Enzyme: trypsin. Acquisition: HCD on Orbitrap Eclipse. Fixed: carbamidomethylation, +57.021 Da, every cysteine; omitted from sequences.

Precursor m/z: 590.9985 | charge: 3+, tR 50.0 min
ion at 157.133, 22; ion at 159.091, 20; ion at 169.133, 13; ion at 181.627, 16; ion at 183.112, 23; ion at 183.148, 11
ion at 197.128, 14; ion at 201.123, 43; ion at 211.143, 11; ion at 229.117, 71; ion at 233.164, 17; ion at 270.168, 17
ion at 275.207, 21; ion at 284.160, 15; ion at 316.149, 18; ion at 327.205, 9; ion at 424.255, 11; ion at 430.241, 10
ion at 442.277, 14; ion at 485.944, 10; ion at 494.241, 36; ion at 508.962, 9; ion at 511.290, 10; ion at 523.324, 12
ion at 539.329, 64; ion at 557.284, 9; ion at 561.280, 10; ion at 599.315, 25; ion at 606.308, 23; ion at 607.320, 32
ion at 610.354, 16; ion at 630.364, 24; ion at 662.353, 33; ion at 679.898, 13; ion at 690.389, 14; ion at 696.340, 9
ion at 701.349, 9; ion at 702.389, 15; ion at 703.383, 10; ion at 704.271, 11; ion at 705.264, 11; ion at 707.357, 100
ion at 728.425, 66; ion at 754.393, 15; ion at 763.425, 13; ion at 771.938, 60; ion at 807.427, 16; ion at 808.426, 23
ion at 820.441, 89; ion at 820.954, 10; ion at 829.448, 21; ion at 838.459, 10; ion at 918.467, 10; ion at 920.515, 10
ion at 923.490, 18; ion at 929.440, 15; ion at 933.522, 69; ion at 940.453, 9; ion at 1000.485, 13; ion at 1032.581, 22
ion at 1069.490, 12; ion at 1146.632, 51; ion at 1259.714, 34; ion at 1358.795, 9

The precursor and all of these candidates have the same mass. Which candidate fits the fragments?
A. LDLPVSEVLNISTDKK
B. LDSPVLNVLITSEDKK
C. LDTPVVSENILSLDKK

B, which is LDSPVLNVLITSEDKK.

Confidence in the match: 99%
Peak identities: y6 (707.357), y7 (820.441), b2 (229.117), y8 (933.522), y13++ (728.425), y14++ (771.938), y10 (1146.632), a2 (201.123), y11 (1259.714), y11++ (630.364), y5 (606.308), y9 (1032.581), y2 (275.207), y15++ (829.448), b3 (316.149), SPV internal (284.160), PV internal (197.128), y14-NH3++ (763.425), PV-CO internal (169.133), y12++ (679.898), PVLNV internal (523.324), PVLN internal (424.255), b8 (838.459), y12 (1358.795)